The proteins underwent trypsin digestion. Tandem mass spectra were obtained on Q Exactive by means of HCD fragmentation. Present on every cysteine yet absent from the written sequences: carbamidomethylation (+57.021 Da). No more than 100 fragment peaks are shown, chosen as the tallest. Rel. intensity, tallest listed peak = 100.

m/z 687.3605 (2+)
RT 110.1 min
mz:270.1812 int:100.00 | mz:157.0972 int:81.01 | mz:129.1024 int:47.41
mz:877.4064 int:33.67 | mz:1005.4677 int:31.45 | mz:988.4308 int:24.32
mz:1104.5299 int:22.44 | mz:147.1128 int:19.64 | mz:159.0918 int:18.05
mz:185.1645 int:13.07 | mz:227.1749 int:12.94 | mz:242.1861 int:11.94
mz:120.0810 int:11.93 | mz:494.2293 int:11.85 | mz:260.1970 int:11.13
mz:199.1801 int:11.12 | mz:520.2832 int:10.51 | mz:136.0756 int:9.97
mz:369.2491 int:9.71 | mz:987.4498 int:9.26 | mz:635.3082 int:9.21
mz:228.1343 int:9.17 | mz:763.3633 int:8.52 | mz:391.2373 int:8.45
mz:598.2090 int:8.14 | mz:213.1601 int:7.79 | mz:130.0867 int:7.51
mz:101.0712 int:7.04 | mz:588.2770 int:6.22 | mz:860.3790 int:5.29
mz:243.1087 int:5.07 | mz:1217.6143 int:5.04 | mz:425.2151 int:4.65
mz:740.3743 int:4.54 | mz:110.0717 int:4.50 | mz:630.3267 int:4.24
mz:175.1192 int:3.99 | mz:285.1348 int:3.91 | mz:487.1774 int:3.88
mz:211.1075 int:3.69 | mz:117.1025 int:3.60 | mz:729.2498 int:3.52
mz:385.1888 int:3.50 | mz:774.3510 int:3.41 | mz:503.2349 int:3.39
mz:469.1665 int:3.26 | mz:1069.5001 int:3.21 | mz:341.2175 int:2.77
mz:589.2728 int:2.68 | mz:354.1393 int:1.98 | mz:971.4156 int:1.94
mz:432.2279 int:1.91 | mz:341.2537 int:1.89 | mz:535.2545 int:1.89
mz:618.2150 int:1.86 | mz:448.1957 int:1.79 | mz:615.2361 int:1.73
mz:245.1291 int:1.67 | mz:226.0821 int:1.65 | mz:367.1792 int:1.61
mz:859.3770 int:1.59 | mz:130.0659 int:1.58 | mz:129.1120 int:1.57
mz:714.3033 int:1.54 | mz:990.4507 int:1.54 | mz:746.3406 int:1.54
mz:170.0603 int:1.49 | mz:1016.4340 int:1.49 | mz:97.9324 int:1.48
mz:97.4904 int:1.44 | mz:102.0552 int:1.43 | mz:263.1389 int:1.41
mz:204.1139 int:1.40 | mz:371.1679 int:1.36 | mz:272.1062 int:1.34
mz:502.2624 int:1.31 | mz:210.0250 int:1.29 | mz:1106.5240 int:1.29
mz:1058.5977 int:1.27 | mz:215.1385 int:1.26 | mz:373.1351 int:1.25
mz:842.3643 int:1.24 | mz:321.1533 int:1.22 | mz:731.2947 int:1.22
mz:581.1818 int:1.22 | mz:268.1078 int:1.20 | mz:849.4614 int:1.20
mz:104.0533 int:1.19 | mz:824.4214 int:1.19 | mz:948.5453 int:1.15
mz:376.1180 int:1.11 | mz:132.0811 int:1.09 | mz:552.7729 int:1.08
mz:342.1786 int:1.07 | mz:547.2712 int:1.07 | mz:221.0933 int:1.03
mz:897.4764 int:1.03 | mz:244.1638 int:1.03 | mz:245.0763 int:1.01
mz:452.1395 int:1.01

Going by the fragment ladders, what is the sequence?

The neutral mass of the precursor (m/z 687.3605, 2+) is 1372.706 Da.

Start at 19.018 (water plus a proton) and follow the y series from the C-terminus:
y1 147.1128: +128.0950 = K
y2 260.1970: +113.0842 = L/I
y3 391.2373: +131.0403 = M
y4 520.2832: +129.0459 = E
y5 635.3082: +115.0250 = D
y6 763.3633: +128.0551 = Q
y7 877.4064: +114.0431 = N
y8 1005.4677: +128.0613 = Q
y9 1104.5299: +99.0622 = V
y10 1217.6143: +113.0844 = L/I
MH+ - last y ion: 156.10 = a gap that may be R, or G + V (this step gives no order)

From the N-terminus, the b series, with one proton (1.007) as its origin:
b 157.0972: +156.0899 = a gap that may be R, or G + V (this step gives no order)
b 270.1812: +113.0840 = L/I
b 369.2491: +99.0679 = V

These steps get as far as {156.0899}LVQNQDEMLK, leaving the gaps open. Mass does not tell L from I, so L stands for either.

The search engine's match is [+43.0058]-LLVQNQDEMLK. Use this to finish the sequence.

156.0899: [+43.0058]-L, 156.090 by calculation
Peptide mass: 1372.702 Da (calculated).

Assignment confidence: fairly high, 85%
Ion assignments:
147.1128  y1
260.1970  y2
391.2373  y3
520.2832  y4
635.3082  y5
763.3633  y6
877.4064  y7
1005.4677  y8
503.2349  y8^2+
1104.5299  y9
552.7729  y9^2+
1217.6143  y10
157.0972  b1
270.1812  b2
369.2491  b3
130.0867  y1-17
502.2624  y4-18
746.3406  y6-17
860.3790  y7-17
987.4498  y8-18
988.4308  y8-17
494.2293  y8-18^2+
129.1024  a1
242.1861  a2
341.2537  a3
185.1645  internal-LV-28
213.1601  internal-LV
228.1343  internal-VQ
243.1087  internal-QN
245.0763  internal-DE
341.2175  internal-LVQ
342.1786  internal-VQN
371.1679  internal-QNQ
373.1351  internal-QDE
376.1180  internal-DEM
487.1774  internal-NQDE
101.0712  immonium Q
102.0552  immonium E
104.0533  immonium M